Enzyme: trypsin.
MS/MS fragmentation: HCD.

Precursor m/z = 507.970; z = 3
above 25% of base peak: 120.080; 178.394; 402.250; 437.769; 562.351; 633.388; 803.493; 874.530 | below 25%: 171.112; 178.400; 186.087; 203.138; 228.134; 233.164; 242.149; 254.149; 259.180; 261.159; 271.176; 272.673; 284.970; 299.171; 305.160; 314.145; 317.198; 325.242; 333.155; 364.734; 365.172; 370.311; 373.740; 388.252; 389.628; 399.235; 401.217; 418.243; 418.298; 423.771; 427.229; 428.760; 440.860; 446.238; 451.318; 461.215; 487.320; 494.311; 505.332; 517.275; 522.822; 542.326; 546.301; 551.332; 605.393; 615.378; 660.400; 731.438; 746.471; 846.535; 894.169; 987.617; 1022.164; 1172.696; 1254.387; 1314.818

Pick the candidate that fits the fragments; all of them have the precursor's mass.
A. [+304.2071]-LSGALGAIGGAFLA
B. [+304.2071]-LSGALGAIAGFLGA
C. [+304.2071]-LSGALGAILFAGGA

[+304.2071]-LSGALGAIGGAFLA (A). The b and y ion matches total 10 for A, 8 for B and 8 for C.

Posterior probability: 0.99
Annotation: {"y2 +LA": 203.138, "b1 +[+304.2071]-L": 418.298, "b2 +S": 505.332, "b3 +G": 562.351, "b4 +A": 633.388, "b5 +L": 746.471, "b6 +G": 803.493, "b7 +A": 874.530, "b8 +I": 987.617, "b11 +GGA": 1172.696, "b2-H2O": 487.320, "b4-H2O": 615.378, "a4": 605.393, "a7": 846.535, "int(LG)": 171.112, "int(GGA)": 186.087, "int(IGG)": 228.134, "int(FL-CO)": 233.164, "int(GAL)": 242.149, "int(FL)": 261.159, "int(GALG)": 299.171, "int(GGAF)": 333.155, "F immonium": 120.080}